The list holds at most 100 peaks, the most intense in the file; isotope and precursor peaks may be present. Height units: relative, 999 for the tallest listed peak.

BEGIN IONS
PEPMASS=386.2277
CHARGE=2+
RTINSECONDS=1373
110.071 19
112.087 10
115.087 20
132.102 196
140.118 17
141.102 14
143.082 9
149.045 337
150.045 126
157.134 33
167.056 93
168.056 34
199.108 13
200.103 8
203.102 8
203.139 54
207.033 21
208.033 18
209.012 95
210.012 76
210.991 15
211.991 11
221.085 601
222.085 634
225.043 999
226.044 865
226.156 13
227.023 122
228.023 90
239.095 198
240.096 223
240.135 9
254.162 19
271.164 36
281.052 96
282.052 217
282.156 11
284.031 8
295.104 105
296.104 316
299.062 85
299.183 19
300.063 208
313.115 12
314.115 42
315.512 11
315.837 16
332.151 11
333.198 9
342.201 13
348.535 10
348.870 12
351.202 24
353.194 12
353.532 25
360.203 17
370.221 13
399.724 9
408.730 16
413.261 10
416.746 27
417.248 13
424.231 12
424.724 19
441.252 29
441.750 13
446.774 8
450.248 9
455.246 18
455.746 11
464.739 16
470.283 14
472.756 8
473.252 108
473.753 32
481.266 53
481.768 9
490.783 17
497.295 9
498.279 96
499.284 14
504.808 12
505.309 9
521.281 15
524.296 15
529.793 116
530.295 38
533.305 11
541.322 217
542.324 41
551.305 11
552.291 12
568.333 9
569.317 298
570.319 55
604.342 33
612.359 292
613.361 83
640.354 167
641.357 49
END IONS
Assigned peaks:
132.102 y1 +I
203.139 y2 +A
143.082 b2 +AA
299.183 b3 +R
370.221 b4 +A
498.279 b6 +AG
569.317 b7 +A
640.354 b8 +A
282.156 b3-NH3
353.194 b4-NH3
424.231 b5-NH3
551.305 b7-H2O
552.291 b7-NH3
115.087 a2
470.283 a6
541.322 a7
612.359 a8
112.087 imm. R-NH3
499.284 b6 isotope
542.324 a7 isotope
570.319 b7 isotope
613.361 a8 isotope
641.357 b8 isotope
Candidate peptides: {"AARAAGAAI": 0.90}
Calculated mass: 770.4399 Da; Precursor mass error: +1.2 ppm; Matched intensity: 20%; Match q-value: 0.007; From protein: POZ-, AT hook-, and zinc finger-containing protein 1 (PATZ1, Q9HBE1); Taxon: Homo sapiens; Neutral mass: 770.441 Da; Order not shown by the fragments: A5-G6

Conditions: Sample origin: Homo sapiens. Sample details: clinical group: metastatic ovarian cancer; extract: HLA class I immunopeptidome. The peptides went into the measurement without being digested by a protease. For these measurements the instrument was Orbitrap Eclipse and fragmentation was done by HCD.